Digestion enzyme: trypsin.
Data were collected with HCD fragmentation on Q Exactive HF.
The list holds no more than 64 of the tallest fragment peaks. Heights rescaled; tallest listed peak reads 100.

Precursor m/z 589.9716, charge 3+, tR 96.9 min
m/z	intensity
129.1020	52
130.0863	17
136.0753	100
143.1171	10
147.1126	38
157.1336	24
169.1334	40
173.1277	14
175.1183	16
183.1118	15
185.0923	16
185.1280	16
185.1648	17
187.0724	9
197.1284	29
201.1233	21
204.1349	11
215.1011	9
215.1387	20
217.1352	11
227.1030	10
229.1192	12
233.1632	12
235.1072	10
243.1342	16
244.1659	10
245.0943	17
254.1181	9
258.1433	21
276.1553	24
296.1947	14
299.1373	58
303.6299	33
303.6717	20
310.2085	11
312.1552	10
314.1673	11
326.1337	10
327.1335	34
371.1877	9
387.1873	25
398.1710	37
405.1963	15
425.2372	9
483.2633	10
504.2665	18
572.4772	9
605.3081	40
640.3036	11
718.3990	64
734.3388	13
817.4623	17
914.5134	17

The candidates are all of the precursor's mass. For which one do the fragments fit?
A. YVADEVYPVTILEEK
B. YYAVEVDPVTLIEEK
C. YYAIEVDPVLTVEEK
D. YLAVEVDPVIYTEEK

Candidate C.

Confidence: confident
Fragment assignments: 129.1020 = y1-H2O | 130.0863 = y1-NH3 | 136.0753 = immonium Y | 147.1126 = y1 | 157.1336 = int(AI-CO) | 169.1334 = int(PV-CO) | 173.1277 = int(TV-CO) | 183.1118 = int(TV-H2O) | 185.1280 = int(AI) | 197.1284 = int(PV) | 201.1233 = int(TV) | 215.1011 = int(VD) | 215.1387 = int(LT) | 229.1192 = int(EV) | 235.1072 = int(YA) | 243.1342 = int(IE) | 258.1433 = y2-H2O | 276.1553 = y2 | 299.1373 = a2 | 312.1552 = int(VDP) | 327.1335 = b2 | 387.1873 = y3-H2O | 398.1710 = b3 | 405.1963 = y3 | 425.2372 = int(DPVL) | 504.2665 = y4 | 605.3081 = y5 | 640.3036 = b5 | 718.3990 = y6 | 817.4623 = y7 | 914.5134 = y8